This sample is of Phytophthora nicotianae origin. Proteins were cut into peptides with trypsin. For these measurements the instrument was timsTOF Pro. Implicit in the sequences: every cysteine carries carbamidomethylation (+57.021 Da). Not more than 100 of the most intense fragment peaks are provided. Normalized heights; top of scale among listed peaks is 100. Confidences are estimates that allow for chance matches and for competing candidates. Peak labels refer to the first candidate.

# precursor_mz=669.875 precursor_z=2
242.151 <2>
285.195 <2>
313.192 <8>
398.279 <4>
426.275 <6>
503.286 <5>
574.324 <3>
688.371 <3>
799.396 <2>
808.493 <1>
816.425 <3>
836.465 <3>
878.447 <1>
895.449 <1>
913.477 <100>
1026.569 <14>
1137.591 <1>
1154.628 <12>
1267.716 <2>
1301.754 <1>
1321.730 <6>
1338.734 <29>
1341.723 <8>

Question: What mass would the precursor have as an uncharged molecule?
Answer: Applying (m/z − 1.00728) × 2 yields 1337.735 Da.

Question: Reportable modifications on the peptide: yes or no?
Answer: No modification to report.

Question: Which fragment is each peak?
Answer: y5 = 503.286 | y6 = 574.324 | y7 = 688.371 | y8 = 816.425 | y9 = 913.477 | y10 = 1026.569 | y12 = 1154.628 | y13 = 1267.716 | b3 = 242.151 | b4 = 313.192 | b5 = 426.275 | b9 = 836.465 | y8-NH3 = 799.396 | y12-NH3 = 1137.591 | a4 = 285.195 | a5 = 398.279

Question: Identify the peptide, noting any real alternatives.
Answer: AIGALPQNAPSTAK (near certain)

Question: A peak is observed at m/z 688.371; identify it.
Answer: The ion observed at m/z 688.371 is y7. It represents the last 7 residues (NAPSTAK), charge 1+.

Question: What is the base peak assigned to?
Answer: At m/z 913.477: y9, corresponding to the last 9 residues (PQNAPSTAK), charge 1+.